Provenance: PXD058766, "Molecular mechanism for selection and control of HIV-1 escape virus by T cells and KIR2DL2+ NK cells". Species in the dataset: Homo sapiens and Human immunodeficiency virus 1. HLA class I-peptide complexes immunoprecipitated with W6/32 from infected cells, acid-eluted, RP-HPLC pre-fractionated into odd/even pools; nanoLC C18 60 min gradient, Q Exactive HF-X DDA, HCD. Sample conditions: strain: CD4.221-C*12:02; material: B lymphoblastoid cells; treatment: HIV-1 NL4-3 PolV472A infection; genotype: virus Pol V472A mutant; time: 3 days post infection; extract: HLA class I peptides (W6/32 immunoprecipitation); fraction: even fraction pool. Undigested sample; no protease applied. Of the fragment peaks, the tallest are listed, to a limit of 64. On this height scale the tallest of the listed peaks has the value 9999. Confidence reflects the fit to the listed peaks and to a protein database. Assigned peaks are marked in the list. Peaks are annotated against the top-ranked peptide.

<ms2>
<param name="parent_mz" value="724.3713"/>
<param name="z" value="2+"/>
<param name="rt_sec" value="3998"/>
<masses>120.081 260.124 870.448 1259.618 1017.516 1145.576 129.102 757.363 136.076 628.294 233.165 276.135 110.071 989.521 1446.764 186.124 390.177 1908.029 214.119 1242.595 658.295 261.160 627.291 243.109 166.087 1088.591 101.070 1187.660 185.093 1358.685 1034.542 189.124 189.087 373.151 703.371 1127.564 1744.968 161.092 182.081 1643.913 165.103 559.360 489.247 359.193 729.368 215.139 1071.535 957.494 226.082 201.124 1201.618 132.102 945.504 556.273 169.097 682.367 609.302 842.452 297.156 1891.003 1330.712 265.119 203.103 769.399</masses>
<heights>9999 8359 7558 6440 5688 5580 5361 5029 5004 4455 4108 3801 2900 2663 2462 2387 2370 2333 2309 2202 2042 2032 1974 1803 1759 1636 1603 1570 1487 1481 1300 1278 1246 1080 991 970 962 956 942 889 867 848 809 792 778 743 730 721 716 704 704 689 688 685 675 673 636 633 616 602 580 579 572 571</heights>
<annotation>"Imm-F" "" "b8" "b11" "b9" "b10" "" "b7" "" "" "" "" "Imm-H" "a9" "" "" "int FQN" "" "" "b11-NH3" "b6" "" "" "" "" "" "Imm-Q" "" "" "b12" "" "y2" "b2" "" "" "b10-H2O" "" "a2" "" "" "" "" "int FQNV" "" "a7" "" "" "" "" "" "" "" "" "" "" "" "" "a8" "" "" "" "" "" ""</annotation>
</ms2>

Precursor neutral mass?
M = (m/z − 1.00728) × 2 = 1446.728 Da.

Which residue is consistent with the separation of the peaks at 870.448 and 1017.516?
Gap 147.068: phenylalanine (F), residue mass 147.068.

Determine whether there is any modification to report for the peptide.
No.

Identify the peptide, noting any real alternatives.
TSNFAHVIFQNVA
Chance of being right: 0.99

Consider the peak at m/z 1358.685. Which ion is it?
m/z 1358.685 is identified as b12, representing the first 12 residues (TSNFAHVIFQNV), charge 1+.

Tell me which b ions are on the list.
b2, b6, b7, b8, b9, b10, b11 and b12.

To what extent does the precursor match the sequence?
The error is +1.7 ppm, given a calculated m/z of 724.3701.

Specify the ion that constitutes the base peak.
At m/z 120.081 the ion is Imm-F, which denotes the immonium ion of phenylalanine.